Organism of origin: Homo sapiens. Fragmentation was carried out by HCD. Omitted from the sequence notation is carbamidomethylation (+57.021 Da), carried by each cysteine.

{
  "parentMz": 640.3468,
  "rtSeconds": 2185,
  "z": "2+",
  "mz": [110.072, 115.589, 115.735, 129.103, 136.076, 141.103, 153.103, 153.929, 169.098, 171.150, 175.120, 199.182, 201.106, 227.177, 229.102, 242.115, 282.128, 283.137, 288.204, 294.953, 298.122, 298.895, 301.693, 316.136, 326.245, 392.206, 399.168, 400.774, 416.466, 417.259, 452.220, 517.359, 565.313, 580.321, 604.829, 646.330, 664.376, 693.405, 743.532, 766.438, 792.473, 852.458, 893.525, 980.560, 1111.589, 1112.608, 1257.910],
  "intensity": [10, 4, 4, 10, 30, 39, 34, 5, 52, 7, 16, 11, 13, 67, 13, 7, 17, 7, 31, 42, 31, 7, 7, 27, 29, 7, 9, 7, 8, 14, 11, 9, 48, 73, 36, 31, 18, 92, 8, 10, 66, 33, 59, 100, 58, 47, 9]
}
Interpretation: APMSTVLYNRK
Reliability: almost certain
Mods: none; Molecular formula: C56H94N16O16S; Calculated monoisotopic mass: 1278.6754 Da; From protein: NudC domain-containing protein 1 (NUDCD1, Q96RS6); Species: Homo sapiens; Stretches of unproven order: N9-K11
Peak identities: 417.259 (y3), 580.321 (y4), 693.405 (y5), 792.473 (y6), 893.525 (y7), 980.560 (y8), 1111.589 (y9), 604.829 (y10^2), 169.098 (b2), 129.103 (y1-H2O), 282.128 (b3-H2O), 141.103 (a2), 201.106 (int(PM-CO)), 229.102 (int(PM)), 298.122 (int(PMS-H2O)), 316.136 (int(PMS)), 136.076 (immonium Y)